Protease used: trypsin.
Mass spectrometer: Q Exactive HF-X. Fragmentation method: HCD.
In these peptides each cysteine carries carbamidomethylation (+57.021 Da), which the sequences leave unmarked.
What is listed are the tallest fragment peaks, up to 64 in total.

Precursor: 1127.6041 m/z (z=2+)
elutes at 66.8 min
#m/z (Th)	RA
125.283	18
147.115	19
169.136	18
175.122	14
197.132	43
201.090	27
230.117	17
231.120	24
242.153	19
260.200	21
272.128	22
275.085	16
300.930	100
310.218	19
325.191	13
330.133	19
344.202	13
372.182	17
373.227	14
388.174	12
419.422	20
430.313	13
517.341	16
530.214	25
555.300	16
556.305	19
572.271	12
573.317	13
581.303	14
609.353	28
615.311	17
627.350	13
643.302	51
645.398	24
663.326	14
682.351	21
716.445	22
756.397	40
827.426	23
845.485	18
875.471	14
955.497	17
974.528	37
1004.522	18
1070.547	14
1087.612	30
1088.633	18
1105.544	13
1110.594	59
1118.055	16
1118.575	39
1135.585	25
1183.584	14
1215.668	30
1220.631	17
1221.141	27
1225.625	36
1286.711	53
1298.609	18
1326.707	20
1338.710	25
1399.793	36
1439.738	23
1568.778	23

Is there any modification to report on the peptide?
No modifications to list.

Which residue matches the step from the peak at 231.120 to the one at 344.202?
Between the peaks lies a gap of 113.082, matching leucine or isoleucine (L/I), for which the residue mass is 113.084.

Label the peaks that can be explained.
147.115 -> y1, 231.120 -> b2, 344.202 -> b3, 555.300 -> b5-H2O, 573.317 -> b5, 581.303 -> y5, 682.351 -> y6, 1110.594 -> y10, 1118.575 -> p-H2O²⁺, 1225.625 -> y11, 1338.710 -> y12, 1439.738 -> y13, 1568.778 -> y14

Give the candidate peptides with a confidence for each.
MVLQTIETIDPAFITSFAEK
Conf.: very strong

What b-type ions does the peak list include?
b2, b3 and b5.

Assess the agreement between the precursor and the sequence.
Since the calculated m/z is 1127.5874, the error works out to +14.8 ppm.